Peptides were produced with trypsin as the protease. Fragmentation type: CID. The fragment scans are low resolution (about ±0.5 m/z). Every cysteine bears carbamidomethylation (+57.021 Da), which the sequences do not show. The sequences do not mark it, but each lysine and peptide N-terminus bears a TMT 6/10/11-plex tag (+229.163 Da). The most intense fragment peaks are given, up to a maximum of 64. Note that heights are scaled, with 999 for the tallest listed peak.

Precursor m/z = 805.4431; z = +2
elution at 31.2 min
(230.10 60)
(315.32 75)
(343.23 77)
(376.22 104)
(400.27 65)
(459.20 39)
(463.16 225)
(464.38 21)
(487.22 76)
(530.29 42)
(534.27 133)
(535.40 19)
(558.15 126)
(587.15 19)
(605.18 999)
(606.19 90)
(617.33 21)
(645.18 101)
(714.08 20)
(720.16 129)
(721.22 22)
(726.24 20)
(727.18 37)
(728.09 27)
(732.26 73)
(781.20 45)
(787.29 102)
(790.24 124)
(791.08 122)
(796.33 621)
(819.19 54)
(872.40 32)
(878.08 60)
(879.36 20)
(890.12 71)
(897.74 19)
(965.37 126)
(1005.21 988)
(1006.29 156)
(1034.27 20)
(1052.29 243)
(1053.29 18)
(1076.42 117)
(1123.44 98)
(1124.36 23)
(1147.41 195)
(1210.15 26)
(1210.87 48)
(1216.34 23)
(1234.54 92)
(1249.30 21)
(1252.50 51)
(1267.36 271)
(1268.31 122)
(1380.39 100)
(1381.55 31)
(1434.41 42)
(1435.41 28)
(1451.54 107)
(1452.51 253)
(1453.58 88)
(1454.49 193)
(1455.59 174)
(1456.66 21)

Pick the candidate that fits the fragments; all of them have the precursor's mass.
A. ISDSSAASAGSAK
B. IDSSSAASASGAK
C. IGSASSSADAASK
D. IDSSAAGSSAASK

C (IGSASSSADAASK). Looking at matched b and y ions, we get 7 for A, 5 for B, 24 for C and 10 for D.

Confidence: firm, 99%
Fragment annotation: 605.18 y4, 1005.21 b9, 796.33 precursor-H2O 2+, 1267.36 y12, 1052.29 y9, 463.16 y2, 1147.41 b11, 1006.29 b9 M+1, 534.27 y3, 720.16 y5, 965.37 y8, 558.15 b4, 1268.31 y12 M+1, 1076.42 b10, 376.22 y1, 645.18 b5, 1123.44 y10, 1234.54 b12, 606.19 y4 M+1, 343.23 b1, 487.22 b3, 732.26 b6, 890.12 b8, 400.27 b2, 819.19 b7, 530.29 a4, 459.20 a3, 872.40 b8-H2O, 1124.36 y10 M+1, 1216.34 b12-H2O, 721.22 y5 M+1, 1249.30 y12-H2O, 617.33 a5, 1034.27 y9-H2O, 535.40 y3 M+1, 587.15 y4-H2O, 1053.29 y9 M+1